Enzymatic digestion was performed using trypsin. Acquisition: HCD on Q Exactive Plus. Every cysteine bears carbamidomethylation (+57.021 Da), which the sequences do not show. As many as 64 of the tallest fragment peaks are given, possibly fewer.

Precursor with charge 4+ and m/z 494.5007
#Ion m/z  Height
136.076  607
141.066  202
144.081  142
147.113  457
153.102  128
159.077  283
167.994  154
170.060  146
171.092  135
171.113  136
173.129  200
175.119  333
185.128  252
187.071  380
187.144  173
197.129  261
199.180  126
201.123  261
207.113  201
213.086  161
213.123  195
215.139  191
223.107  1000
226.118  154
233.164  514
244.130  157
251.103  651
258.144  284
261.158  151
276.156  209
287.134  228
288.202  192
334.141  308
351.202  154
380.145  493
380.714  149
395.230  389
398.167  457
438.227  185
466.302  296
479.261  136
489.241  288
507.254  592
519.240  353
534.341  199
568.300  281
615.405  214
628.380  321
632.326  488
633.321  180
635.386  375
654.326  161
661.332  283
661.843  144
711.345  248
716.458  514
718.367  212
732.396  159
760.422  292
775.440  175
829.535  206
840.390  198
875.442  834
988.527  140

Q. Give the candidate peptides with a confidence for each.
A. KYGASFGEFIDKLNEEK, 0.99

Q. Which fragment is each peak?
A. 136.076 imm Y, 147.113 y1, 258.144 y2-18, 276.156 y2, 334.141 internal FGE, 380.714 y6^2, 438.227 y7^2, 479.261 a5, 489.241 b5-18, 507.254 b5, 519.240 y4, 568.300 y9^2, 632.326 y5, 654.326 b6, 661.332 y11^2, 711.345 b7, 760.422 y6, 840.390 b8, 875.442 y7, 988.527 y8